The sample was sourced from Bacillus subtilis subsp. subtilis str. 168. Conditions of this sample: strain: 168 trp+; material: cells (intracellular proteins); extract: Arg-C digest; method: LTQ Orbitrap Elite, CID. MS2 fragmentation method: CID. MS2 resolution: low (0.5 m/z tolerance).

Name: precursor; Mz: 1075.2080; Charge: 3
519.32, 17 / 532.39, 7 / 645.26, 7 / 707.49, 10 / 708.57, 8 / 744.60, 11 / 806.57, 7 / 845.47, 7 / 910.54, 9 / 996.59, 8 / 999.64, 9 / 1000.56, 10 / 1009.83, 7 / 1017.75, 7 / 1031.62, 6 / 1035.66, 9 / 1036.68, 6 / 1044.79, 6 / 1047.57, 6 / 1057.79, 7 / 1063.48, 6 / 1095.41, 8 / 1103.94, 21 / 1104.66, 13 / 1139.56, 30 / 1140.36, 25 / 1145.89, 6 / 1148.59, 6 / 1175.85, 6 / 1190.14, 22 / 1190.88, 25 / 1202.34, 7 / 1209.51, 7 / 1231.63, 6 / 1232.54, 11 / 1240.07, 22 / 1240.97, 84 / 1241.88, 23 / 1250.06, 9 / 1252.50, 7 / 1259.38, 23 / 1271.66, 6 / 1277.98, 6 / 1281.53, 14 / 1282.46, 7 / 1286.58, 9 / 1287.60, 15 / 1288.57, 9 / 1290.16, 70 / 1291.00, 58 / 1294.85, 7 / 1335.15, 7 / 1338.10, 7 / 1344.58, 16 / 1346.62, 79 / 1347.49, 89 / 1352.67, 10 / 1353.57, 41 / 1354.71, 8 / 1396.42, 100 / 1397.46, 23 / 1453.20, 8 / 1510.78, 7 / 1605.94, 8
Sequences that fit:
1) GM[Oxidation]DIVIVTTANTDEEARELLTQ[Deamidated]VGMPFQK (tentative)
2) GM[Oxidation]DIVIVTTAN[Deamidated]TDEEARELLTQVGMPFQK (doubtful)
Peak labels, taking the likeliest candidate: 519.32 (y4), 532.39 (b5), 645.26 (b6), 707.49 (y6), 744.60 (b7), 806.57 (y7), 845.47 (b8), 996.59 (y17++), 999.64 (b10-H2O), 1103.94 (y19++), 1139.56 (y20++), 1190.14 (y21++), 1209.51 (b22++), 1231.63 (y22-H2O++), 1232.54 (b12), 1240.97 (y22++), 1250.06 (b23-H2O++), 1259.38 (b23++), 1287.60 (b24++), 1290.16 (y23++), 1344.58 (b25-NH3++ or b25-H2O++), 1346.62 (y24++), 1347.49 (b13), 1353.57 (b25++), 1396.42 (y25++)